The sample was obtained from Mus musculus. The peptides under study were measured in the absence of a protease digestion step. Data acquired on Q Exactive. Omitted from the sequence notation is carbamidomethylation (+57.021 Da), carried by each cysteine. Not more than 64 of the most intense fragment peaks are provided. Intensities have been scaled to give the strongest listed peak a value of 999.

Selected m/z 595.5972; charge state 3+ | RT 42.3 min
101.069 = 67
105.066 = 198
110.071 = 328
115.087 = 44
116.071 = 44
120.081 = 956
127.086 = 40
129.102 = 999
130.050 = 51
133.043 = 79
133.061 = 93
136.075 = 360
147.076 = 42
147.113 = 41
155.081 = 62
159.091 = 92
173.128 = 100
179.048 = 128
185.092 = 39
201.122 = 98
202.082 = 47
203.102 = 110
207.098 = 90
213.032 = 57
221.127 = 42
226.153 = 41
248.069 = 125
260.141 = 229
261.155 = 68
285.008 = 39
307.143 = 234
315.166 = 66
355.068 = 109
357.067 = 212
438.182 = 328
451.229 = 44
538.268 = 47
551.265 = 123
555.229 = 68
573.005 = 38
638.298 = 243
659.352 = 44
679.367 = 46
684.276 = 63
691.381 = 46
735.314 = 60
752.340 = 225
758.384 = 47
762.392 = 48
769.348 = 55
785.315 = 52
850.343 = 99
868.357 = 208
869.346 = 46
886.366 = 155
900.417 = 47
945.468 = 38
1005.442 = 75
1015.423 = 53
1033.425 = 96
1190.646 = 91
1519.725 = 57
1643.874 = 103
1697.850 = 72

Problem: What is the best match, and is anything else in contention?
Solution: SCGIHETTFNSIMKC (99%)

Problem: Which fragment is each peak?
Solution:
179.048 → y1+
307.143 → y2+
438.182 → y3+
551.265 → y4+
638.298 → y5+
752.340 → y6+
769.348 → y13++
248.069 → b2+
555.229 → b5+
684.276 → b6+
785.315 → b7+
886.366 → b8+
1033.425 → b9+
735.314 → y6-NH3+
868.357 → b8-H2O+
1015.423 → b9-H2O+
1005.442 → a9+
173.128 → internal SI-CO
185.092 → internal TT-H2O
201.122 → internal SI
202.082 → internal NS
203.102 → internal TT
260.141 → internal MK
315.166 → internal NSI
110.071 → H immonium
120.081 → F immonium
133.043 → C(cam) immonium

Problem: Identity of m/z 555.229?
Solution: m/z 555.229 = b5+; the first 5 residues (SCGIH), charge 1+.

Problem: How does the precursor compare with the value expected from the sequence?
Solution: The calculated m/z comes out at 595.5970, for an error of +0.3 ppm.

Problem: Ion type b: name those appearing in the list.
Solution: b2, b5, b6, b7, b8 and b9.